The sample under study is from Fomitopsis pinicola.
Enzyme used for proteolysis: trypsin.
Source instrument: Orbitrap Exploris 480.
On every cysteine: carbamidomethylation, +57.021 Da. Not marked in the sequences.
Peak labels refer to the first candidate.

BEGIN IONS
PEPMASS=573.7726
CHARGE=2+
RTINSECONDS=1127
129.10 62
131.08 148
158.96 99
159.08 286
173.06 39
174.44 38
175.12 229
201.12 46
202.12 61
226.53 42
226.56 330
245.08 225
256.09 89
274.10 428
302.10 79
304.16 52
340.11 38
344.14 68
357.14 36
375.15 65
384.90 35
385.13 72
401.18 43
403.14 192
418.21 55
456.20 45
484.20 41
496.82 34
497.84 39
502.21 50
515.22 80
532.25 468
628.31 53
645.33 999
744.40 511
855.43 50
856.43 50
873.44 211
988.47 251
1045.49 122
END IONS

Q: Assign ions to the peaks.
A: y1 at 175.12 | y2 at 304.16 | y3 at 418.21 | y4 at 532.25 | y5 at 645.33 | y6 at 744.40 | y7 at 873.44 | y8 at 988.47 | y9 at 1045.49 | b2 at 159.08 | b3 at 274.10 | b4 at 403.14 | b5 at 502.21 | y3-NH3 at 401.18 | y4-NH3 at 515.22 | y5-NH3 at 628.31 | y7-H2O at 855.43 | b3-H2O at 256.09 | b4-H2O at 385.13 | b5-H2O at 484.20 | a2 at 131.08 | a4 at 375.15 | internal-GD at 173.06 | internal-DE at 245.08 | internal-GDE at 302.10 | internal-DEV at 344.14 | y7-H2O M+1 at 856.43

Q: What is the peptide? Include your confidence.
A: TGDEVLNNER
Probability correct: 99%

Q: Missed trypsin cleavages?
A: The peptide contains none.

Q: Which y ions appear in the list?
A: y1, y2, y3, y4, y5, y6, y7, y8 and y9.